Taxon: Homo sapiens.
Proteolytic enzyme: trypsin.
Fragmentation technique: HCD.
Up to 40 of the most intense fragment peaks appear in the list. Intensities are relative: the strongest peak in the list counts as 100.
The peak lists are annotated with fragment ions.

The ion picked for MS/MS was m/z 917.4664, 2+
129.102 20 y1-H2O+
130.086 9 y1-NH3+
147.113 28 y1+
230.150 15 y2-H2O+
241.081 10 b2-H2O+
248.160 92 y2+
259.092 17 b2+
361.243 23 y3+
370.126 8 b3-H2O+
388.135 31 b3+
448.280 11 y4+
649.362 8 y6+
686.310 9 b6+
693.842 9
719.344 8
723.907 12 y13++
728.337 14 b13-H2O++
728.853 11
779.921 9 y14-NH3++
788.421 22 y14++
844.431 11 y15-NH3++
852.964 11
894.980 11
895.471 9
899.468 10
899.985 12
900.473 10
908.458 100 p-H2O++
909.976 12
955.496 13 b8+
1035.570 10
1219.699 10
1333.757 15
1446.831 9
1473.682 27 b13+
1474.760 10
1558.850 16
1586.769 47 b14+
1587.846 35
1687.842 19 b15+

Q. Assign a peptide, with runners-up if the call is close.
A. EEELNAIRTENSSLTK
Assignment confidence: 0.99

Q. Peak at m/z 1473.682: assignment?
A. The ion b13+ accounts for m/z 1473.682: the first 13 residues (EEELNAIRTENSS), charge 1+.

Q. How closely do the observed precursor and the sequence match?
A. Calculated m/z: 917.4631; error: +3.6 ppm.